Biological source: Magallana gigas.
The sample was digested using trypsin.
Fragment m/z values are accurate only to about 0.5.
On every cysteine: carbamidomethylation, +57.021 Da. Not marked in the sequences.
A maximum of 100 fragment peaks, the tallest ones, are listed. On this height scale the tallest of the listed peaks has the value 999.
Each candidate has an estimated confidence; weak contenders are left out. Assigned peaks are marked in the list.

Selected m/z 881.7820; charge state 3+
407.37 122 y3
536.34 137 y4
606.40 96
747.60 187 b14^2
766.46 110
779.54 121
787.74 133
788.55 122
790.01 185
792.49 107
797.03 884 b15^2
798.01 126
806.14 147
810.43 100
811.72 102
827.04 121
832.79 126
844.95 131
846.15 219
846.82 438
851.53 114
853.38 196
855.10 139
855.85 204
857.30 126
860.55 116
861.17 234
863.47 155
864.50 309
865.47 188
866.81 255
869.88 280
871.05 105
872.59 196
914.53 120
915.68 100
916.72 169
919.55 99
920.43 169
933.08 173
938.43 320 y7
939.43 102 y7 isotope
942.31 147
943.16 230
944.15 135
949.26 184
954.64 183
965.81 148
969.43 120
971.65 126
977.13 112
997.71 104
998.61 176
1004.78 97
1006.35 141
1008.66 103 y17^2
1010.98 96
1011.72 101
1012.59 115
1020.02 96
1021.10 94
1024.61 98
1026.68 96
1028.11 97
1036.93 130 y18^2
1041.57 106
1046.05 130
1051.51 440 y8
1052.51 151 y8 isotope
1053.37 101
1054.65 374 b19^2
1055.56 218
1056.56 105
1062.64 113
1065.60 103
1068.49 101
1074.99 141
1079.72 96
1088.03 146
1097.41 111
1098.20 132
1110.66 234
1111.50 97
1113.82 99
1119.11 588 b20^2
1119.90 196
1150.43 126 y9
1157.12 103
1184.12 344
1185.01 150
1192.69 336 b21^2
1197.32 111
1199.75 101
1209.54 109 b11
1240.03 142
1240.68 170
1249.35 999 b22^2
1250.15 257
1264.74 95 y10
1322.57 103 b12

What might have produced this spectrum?
TVIEQGEHTVDIGNVLCELEFLK (prob. 99%)

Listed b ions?
b11, b12, b14, b15, b19, b20, b21 and b22.

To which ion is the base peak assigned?
mz=1249.35; ion=b22^2; description=the first 22 residues (TVIEQGEHTVDIGNVLCELEFL), charge 2+

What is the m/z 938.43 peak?
The annotation at m/z 938.43 is y7, which stands for the last 7 residues (CELEFLK), charge 1+.

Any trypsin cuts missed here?
No.